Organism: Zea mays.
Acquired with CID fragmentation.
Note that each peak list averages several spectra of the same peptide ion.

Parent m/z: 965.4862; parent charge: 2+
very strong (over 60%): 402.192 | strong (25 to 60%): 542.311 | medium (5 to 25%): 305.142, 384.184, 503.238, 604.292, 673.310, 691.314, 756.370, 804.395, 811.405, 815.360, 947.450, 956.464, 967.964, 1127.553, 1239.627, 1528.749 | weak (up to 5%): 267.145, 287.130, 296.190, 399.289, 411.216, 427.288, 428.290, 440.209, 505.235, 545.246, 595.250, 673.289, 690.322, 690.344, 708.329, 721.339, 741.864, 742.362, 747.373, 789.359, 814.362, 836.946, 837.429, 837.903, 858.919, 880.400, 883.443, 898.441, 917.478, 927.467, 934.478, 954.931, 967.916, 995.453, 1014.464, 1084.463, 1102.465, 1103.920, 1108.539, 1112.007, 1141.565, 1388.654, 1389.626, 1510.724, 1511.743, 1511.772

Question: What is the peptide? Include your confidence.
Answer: LSIIDPGDSDIISTTPGTQ
Match probability: 0.99
Other possibilities: none found

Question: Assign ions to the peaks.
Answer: [(287.130, "y3-H2O"), (296.190, "b3-H2O"), (305.142, "y3"), (384.184, "y4-H2O"), (399.289, "a4"), (402.192, "y4"), (427.288, "b4"), (503.238, "y5"), (542.311, "b5"), (604.292, "y6"), (673.310, "y7-H2O"), (691.314, "y7"), (804.395, "y8"), (811.405, "b8"), (898.441, "b9"), (917.478, "y9"), (956.464, "prec-H2O++"), (995.453, "b10-H2O"), (1108.539, "b11-H2O"), (1239.627, "b12"), (1510.724, "b15-H2O"), (1511.743, "b15-H2O M+1"), (1528.749, "b15")]

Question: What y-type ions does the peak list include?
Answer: y3, y4, y5, y6, y7, y8 and y9.

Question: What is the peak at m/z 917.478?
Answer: That peak, m/z 917.478, is y9: the last 9 residues (IISTTPGTQ), charge 1+.